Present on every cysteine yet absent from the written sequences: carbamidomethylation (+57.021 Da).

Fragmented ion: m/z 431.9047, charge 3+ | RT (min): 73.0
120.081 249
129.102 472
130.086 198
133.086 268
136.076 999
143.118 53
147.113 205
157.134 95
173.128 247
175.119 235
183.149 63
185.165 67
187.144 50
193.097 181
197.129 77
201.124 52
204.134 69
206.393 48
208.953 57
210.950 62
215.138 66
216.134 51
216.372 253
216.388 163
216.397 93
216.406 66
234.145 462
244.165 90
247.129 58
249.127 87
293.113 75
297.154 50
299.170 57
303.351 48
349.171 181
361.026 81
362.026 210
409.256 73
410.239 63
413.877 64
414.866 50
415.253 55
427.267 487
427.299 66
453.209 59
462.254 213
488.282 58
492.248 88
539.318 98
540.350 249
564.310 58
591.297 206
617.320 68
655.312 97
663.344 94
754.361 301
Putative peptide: KGQLLYEIDSK
Est. probability: 50%
Lower-ranked matches: KGQILYEIDSK, probability 50%
Measured neutral mass: 1292.692 Da
Assigned peaks (top candidate): y1 +K (147.113) | y2 +S (234.145) | y3 +D (349.171) | y4 +I (462.254) | y5 +E (591.297) | y6 +Y (754.361) | b4 (427.267) | b5 +L (540.350) | y1-H2O (129.102) | y1-NH3 (130.086) | y2-H2O (216.134) | b3-NH3 (297.154) | b4-H2O (409.256) | b4-NH3 (410.239) | int(YE) (293.113) | int(GQL) (299.170) | immonium Y (136.076)

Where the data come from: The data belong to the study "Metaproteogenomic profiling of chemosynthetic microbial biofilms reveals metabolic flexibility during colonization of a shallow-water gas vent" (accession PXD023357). Sample conditions: organism: microbial mat metagenome (Epsilon- and Gammaproteobacteria); material: filamentous microbial biofilm; setting: shallow-water marine gas vent, about 3 m depth; extract: total protein, Laemmli buffer and urea, in-gel trypsin digest; method: label-free nanoLC-MS/MS, C18, Q Exactive HF, data-dependent acquisition. The peptides come from proteins digested with trypsin.